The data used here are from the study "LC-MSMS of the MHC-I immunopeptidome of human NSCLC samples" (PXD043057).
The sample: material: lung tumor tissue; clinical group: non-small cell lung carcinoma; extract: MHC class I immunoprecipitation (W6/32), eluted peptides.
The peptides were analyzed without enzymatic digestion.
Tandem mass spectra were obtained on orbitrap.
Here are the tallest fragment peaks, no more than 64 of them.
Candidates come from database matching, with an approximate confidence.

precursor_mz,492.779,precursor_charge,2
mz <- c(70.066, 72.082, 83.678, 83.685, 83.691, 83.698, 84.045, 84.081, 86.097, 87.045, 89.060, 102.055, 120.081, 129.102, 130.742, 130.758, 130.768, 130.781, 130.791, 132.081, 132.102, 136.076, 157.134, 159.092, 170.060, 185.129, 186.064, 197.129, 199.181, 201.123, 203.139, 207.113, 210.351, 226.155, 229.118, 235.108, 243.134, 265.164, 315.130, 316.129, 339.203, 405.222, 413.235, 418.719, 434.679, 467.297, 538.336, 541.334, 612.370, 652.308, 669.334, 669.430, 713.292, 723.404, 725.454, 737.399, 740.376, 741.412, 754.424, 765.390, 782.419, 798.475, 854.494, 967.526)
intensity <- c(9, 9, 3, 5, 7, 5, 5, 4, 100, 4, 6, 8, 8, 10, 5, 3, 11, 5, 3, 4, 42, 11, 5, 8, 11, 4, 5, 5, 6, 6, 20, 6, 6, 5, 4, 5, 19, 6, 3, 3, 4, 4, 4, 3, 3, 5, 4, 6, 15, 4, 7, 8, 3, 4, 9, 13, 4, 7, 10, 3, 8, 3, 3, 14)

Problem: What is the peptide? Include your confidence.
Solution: WEKPGAIAL
How sure: 99%

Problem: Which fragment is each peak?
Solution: imm P (70.066) | imm E-H2O (84.045) | imm K-NH3 (84.081) | imm L/I (86.097) | imm E (102.055) | y1 (132.102) | imm W (159.092) | y2-H2O (185.129) | y2 (203.139) | internal KP (226.155) | b2 (316.129) | internal PGAI (339.203) | b8-NH3^2+ (418.719) | y6 (541.334) | b6-NH3 (652.308) | b6 (669.334) | y7 (669.430) | a7 (754.424) | b7-NH3 (765.390) | b7 (782.419) | y8 (798.475)